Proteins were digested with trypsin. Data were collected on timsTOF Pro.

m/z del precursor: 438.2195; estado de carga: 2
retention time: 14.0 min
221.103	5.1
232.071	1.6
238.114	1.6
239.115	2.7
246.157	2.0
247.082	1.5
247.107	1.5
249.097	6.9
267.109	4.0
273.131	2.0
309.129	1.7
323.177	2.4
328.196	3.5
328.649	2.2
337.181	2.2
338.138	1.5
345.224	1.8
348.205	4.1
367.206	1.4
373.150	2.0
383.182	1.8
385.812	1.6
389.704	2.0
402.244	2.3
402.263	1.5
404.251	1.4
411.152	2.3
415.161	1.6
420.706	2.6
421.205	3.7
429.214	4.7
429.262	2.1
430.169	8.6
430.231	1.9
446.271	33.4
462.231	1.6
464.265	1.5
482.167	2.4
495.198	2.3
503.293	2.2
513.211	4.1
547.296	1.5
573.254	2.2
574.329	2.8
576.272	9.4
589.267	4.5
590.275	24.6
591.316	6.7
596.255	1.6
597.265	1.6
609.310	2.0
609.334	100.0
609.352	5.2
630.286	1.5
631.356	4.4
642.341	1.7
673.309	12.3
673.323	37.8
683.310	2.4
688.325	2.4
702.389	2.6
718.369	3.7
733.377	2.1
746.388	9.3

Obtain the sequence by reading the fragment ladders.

With a charge of 2+, the precursor at m/z 438.2195 amounts to 874.424 Da as a neutral molecule.

Reading from the C-terminal end, the y series starts at water plus a proton (19.018):
y2 246.157: +227.139 = a gap (could be A + R, or L/I + N, or Q + V, in either order)
y3 345.224: +99.067 = V
y4 446.271: +101.047 = T
y5 609.334: +163.063 = Y
y6 746.388: +137.054 = H
MH+ minus the last y ion: 129.04 = E

From a start of one proton (1.007), the b ions read from the N-terminal end:
b2 267.109: +266.102 = a gap (could be E + H, in either order)
b3 430.169: +163.060 = Y
b5 630.286: +200.117 = a gap (could be L/I + S, or T + V, in either order)
Last b ion to MH+ minus water: 227.14 = a gap (could be A + R, or L/I + N, or Q + V, in either order)

Result: EHYTV<gap 227.139>, incomplete where a mass is shown.

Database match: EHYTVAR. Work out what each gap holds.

227.139 Da is AR, whose residues add up to 227.138.
The peptide's calculated mass is 874.430 Da.

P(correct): 98%
Assignments: y(5) (609.334) | y(4) (446.271) | y(6) (746.388) | b(3) (430.169) | b(2)-H2O (249.097) | y(5)-H2O (591.316) | precursor-H2O^2 (429.214) | b(4)-H2O (513.211) | b(2) (267.109) | y(3)-NH3 (328.196) | a(2) (239.115) | b(6)-H2O (683.310) | y(2) (246.157) | y(3) (345.224) | b(5) (630.286)